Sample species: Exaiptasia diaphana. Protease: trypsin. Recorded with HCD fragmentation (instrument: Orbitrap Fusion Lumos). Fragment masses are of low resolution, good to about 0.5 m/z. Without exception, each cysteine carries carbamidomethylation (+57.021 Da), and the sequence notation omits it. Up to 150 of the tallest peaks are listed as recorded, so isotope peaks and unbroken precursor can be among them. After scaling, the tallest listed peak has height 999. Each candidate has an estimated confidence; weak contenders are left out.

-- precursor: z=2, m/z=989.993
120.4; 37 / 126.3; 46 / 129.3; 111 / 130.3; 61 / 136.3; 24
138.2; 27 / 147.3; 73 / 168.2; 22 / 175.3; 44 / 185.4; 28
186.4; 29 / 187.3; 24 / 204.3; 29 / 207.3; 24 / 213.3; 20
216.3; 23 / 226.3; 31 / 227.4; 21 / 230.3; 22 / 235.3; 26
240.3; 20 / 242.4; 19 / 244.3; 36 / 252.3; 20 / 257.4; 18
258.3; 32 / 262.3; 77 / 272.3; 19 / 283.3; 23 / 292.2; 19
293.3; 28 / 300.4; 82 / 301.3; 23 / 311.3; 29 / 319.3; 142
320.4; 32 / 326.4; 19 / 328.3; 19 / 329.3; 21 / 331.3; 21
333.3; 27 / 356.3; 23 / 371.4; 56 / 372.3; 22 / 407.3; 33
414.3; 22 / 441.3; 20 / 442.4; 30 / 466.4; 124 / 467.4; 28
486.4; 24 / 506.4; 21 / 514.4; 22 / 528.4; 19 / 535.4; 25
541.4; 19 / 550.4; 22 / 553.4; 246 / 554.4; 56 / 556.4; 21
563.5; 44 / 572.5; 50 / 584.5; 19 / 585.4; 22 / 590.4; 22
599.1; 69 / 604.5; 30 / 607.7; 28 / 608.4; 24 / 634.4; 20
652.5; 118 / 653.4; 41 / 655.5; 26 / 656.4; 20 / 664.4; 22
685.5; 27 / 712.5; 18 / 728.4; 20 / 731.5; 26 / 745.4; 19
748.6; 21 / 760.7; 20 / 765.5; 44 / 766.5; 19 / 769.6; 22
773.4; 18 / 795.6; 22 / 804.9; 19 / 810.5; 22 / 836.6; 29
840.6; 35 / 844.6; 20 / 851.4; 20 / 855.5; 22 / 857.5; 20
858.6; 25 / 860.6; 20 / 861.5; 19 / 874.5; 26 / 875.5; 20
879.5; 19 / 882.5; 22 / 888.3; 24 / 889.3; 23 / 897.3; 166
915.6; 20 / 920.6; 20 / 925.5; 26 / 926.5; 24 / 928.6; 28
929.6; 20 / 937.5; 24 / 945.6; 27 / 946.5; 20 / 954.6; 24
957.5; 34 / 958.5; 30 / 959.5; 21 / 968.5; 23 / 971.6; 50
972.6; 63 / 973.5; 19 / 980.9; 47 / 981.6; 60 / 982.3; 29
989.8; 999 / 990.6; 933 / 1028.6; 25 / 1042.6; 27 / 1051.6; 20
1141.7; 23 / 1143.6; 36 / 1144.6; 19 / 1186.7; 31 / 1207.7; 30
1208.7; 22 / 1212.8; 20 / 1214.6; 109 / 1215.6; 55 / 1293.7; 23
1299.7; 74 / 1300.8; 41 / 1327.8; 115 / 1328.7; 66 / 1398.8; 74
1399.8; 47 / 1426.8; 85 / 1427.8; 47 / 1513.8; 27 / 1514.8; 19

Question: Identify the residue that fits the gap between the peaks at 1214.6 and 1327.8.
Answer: Observed difference: 113.2. Matching residue: leucine or isoleucine (L/I). Residue mass: 113.1.

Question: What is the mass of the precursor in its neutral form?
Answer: 1977.971 Da, from (m/z − 1.00728) × 2.

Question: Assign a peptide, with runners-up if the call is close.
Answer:
1. ADLAANTDRNTAIVSFGDK [confident]

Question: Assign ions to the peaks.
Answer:
m/z 120.4: immonium F
m/z 129.3: y1-H2O
m/z 147.3: y1
m/z 244.3: y2-H2O
m/z 262.3: y2
m/z 272.3: a3
m/z 300.4: b3
m/z 319.3: y3
m/z 371.4: b4
m/z 414.3: a5
m/z 442.4: b5
m/z 466.4: y4
m/z 467.4: y4 isotope
m/z 528.4: a6
m/z 535.4: y5-H2O
m/z 553.4: y5
m/z 554.4: y5 isotope
m/z 556.4: b6
m/z 604.5: y11²⁺
m/z 634.4: y6-H2O
m/z 652.5: y6
m/z 653.4: y6 isotope
m/z 712.5: y13²⁺
m/z 760.7: y14-H2O²⁺
m/z 765.5: y7
m/z 766.5: y7 isotope
m/z 769.6: y14²⁺
m/z 836.6: y8
m/z 840.6: y16²⁺
m/z 897.3: y17²⁺
m/z 920.6: y9-NH3
m/z 928.6: b9
m/z 929.6: b9 isotope
m/z 937.5: y9
m/z 954.6: y18²⁺
m/z 1042.6: b10
m/z 1051.6: y10
m/z 1143.6: b11
m/z 1144.6: b11 isotope
m/z 1207.7: y11
m/z 1208.7: y11 isotope
m/z 1214.6: b12
m/z 1215.6: b12 isotope
m/z 1327.8: b13
m/z 1328.7: b13 isotope
m/z 1426.8: b14
m/z 1427.8: b14 isotope
m/z 1513.8: b15
m/z 1514.8: b15 isotope

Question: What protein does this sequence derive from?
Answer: ATP synthase subunit gamma (A0A913X804), residues 115 to 133.

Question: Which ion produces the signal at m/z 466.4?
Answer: m/z 466.4 represents y4, namely the last 4 residues (FGDK), charge 1+.